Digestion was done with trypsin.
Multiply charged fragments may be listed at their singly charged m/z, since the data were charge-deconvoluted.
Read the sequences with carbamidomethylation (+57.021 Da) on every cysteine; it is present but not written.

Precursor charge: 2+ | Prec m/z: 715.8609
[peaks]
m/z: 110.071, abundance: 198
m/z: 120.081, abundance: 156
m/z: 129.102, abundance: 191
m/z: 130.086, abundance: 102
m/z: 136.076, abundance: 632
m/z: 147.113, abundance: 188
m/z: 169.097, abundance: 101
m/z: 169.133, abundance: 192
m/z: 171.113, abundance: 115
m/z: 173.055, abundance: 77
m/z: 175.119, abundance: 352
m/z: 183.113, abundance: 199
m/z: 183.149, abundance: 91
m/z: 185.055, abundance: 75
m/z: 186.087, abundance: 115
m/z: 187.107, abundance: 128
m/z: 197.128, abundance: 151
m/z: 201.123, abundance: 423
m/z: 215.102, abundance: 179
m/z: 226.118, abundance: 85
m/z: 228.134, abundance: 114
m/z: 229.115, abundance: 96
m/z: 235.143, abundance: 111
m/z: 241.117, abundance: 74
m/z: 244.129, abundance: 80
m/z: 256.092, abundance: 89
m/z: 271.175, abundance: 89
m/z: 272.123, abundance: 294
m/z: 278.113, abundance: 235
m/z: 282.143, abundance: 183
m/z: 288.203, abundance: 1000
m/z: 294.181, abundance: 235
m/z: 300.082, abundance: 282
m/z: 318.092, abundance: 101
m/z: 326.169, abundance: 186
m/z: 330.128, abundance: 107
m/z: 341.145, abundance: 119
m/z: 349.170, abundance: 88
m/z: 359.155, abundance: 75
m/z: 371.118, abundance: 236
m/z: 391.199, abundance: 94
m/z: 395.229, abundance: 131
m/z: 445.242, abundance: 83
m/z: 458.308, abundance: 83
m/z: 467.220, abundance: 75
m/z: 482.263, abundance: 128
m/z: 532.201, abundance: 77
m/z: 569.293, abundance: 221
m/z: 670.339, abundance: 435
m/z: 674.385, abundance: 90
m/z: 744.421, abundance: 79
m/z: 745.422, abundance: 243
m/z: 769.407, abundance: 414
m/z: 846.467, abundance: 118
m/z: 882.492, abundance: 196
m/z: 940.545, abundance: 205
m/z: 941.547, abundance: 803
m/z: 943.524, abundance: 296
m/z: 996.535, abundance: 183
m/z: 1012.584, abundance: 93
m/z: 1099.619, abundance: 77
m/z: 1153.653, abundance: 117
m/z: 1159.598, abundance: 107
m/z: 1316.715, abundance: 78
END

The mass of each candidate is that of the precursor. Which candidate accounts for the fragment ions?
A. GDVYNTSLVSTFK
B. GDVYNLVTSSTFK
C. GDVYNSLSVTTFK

B, which is GDVYNLVTSSTFK. b and y ions matched: 9 for A, 12 for B and 8 for C.

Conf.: 99%
Explained peaks: 147.113 (y1); 294.181 (y2); 395.229 (y3); 482.263 (y4); 569.293 (y5); 670.339 (y6); 769.407 (y7); 882.492 (y8); 996.535 (y9); 1159.598 (y10); 173.055 (b2); 272.123 (b3); 129.102 (y1-18); 130.086 (y1-17); 532.201 (b5-17); 244.129 (a3); 391.199 (int. YNL); 120.081 (immonium F); 136.076 (immonium Y)